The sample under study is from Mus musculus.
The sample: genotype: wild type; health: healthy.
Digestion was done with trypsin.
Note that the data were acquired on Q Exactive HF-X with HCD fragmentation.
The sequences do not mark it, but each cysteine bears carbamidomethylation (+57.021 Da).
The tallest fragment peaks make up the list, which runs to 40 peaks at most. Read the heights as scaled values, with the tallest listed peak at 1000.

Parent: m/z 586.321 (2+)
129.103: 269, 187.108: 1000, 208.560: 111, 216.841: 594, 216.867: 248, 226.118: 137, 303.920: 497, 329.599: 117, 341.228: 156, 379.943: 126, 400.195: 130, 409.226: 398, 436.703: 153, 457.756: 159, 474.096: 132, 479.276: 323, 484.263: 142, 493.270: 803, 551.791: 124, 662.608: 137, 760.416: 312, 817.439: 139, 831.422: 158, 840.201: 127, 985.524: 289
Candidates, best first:
* ALRPGQHGPAPA	fairly confident, 90%
Mods: none
Elemental formula: C51H82N18O14
Intensity explained: 54%
Protein: 11-beta-hydroxysteroid dehydrogenase type 2 (Hsd11b2, P51661)
Position in protein: 375-386
Order taken from the database: A1-R3, P4-H7, P11-A12
Peaks accounted for:
ion	m/z
y2	187.108
b10^2+	493.270
b8^2+	409.226
b7	760.416
b10	985.524
b9^2+	457.756
y9	831.422
b3	341.228
b10-H2O^2+	484.263
b8	817.439
internal GPA	226.118